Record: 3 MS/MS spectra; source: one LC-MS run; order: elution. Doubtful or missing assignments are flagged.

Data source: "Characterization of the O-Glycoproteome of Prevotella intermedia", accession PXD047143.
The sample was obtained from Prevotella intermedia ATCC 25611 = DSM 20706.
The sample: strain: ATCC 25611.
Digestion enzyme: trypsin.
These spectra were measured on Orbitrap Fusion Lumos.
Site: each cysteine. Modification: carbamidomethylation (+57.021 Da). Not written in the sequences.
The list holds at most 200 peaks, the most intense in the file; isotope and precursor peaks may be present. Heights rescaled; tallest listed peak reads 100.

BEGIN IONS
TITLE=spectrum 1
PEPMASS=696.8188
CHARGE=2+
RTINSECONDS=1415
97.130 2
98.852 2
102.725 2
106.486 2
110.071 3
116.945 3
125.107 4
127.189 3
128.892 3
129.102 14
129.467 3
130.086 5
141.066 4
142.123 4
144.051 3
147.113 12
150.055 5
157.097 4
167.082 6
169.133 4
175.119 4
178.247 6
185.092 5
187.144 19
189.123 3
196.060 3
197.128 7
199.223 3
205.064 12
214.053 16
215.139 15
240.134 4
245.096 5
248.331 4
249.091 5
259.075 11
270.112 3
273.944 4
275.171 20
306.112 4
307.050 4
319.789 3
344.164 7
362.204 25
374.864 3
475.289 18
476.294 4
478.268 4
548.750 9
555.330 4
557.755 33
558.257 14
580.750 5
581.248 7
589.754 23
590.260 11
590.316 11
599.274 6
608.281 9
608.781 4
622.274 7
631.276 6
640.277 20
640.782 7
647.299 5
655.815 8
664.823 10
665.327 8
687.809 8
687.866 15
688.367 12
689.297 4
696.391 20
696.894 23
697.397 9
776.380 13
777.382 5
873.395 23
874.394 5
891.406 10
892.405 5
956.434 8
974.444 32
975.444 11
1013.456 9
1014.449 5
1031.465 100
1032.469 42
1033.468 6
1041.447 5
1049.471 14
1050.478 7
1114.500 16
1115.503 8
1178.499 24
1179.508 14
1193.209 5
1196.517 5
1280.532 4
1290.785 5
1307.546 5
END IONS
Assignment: none found

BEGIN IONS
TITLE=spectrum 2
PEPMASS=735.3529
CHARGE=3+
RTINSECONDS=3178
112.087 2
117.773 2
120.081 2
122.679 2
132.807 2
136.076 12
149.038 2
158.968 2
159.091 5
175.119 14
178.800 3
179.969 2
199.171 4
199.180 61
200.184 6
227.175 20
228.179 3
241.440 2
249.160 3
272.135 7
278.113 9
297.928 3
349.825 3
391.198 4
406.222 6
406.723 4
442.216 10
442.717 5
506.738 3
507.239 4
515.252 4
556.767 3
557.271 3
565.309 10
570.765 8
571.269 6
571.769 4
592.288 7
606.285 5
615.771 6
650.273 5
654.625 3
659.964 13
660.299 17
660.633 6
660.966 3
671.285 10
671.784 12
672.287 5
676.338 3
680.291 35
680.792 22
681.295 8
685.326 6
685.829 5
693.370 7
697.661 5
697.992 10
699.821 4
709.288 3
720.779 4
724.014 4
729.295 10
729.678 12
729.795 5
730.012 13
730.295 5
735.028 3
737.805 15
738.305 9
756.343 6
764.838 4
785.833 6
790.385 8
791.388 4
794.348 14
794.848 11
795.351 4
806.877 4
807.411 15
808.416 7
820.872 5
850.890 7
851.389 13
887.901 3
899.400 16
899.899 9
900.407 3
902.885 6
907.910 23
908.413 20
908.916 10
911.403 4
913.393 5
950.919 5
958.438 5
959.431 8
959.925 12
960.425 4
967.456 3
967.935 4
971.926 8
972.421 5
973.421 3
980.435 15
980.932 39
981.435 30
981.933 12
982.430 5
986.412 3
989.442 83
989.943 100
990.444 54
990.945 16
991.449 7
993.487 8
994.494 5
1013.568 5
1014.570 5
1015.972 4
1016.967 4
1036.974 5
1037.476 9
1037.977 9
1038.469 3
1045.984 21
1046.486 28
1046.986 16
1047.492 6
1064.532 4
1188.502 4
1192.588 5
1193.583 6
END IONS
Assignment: IIYNILDEQAWNQYLNR plus a calcium ion in place of two protons (+37.947 Da), site not determined
How sure: probable
Peak identities: 112.087 [immonium R-17], 136.076 [immonium Y], 159.091 [immonium W], 175.119 [y1], 199.180 [a2], 200.184 [a2 isotope], 227.175 [b2], 228.179 [b2 isotope], 272.135 [y2-17], 278.113 [YN internal], 391.198 [IYN internal], 565.309 [y4], 659.964 [y15^3+], 660.299 [y15^3+ isotope], 660.633 [y15^3+ 2nd isotope], 660.966 [y15^3+ 3rd isotope], 671.285 [y10-18^2+], 671.784 [y10-17^2+], 672.287 [y10-17^2+ isotope], 676.338 [y5-17], 680.291 [y10^2+], 680.792 [y10^2+ isotope], 681.295 [y10^2+ 2nd isotope], 693.370 [y5], 697.661 [y16^3+], 697.992 [y16^3+ isotope], 729.295 [y11-17^2+], 729.678 [precursor-17^3+], 729.795 [y11-17^2+ isotope], 730.012 [precursor-17^3+ isotope], 730.295 [y11-17^2+ 2nd isotope], 737.805 [y11^2+], 738.305 [y11^2+ isotope], 785.833 [y12-17^2+], 790.385 [y6-17], 791.388 [y6-17 isotope], 794.348 [y12^2+], 794.848 [y12^2+ isotope], 795.351 [y12^2+ 2nd isotope], 807.411 [y6], 808.416 [y6 isotope], 850.890 [y13^2+], 851.389 [y13^2+ isotope], 899.400 [y14-17^2+], 899.899 [y14-17^2+ isotope], 900.407 [y14-17^2+ 2nd isotope], 907.910 [y14^2+], 908.413 [y14^2+ isotope], 908.916 [y14^2+ 2nd isotope], 980.435 [y15-18^2+], 980.932 [y15-17^2+], 981.435 [y15-17^2+ isotope], 981.933 [y15-17^2+ 2nd isotope], 982.430 [y15-17^2+ 3rd isotope], 989.442 [y15^2+], 989.943 [y15^2+ isotope], 990.444 [y15^2+ 2nd isotope], 990.945 [y15^2+ 3rd isotope], 993.487 [y7], 994.494 [y7 isotope], 1036.974 [y16-18^2+], 1037.476 [y16-17^2+], 1037.977 [y16-17^2+ isotope], 1038.469 [y16-17^2+ 2nd isotope], 1045.984 [y16^2+], 1046.486 [y16^2+ isotope], 1046.986 [y16^2+ 2nd isotope], 1047.492 [y16^2+ 3rd isotope], 1064.532 [y8], 1192.588 [y9], 1193.583 [y9 isotope]

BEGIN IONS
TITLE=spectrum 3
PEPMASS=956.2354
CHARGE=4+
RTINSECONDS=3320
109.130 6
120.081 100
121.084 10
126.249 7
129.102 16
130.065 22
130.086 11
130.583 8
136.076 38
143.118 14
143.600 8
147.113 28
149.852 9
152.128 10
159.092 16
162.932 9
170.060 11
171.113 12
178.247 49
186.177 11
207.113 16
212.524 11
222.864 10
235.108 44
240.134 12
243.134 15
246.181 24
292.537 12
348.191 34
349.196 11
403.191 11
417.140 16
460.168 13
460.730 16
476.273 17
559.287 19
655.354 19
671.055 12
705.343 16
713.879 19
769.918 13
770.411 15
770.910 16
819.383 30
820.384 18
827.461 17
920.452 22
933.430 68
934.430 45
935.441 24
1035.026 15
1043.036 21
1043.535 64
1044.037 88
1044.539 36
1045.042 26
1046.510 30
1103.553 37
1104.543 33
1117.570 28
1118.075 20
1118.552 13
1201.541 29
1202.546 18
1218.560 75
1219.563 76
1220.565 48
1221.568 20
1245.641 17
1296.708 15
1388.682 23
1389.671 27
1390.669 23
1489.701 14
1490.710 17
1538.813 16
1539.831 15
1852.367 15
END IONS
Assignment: AYIIGHDGLDKLEILFNGDFVTGIN(deam)GINNNDTEVK with an M+2 precursor
How sure: probable
Calculated monoisotopic mass: 3818.9003 Da
Peak identities: 120.081 [immonium F], 121.084 [immonium F isotope], 129.102 [y1-18], 130.086 [y1-17], 136.076 [immonium Y], 143.118 [IG-28 internal], 147.113 [y1], 171.113 [IG internal], 207.113 [a2], 235.108 [b2], 243.134 [LE internal], 246.181 [y2], 348.191 [b3], 349.196 [b3 isotope], 460.168 [NDTE internal], 476.273 [y4], 655.354 [b6], 705.343 [y6], 769.918 [b14^2+], 819.383 [y7], 820.384 [y7 isotope], 933.430 [y8], 934.430 [y8 isotope], 935.441 [y8 2nd isotope], 1043.036 [b19^2+], 1043.535 [b19^2+ isotope], 1044.037 [b19^2+ 2nd isotope], 1044.539 [b19^2+ 3rd isotope], 1046.510 [y9], 1201.541 [y11-17], 1202.546 [y11-17 isotope], 1218.560 [y11], 1219.563 [y11 isotope], 1220.565 [y11 2nd isotope], 1221.568 [y11 3rd isotope], 1296.708 [b12], 1388.682 [y13], 1489.701 [y14], 1490.710 [y14 isotope], 1538.813 [b14]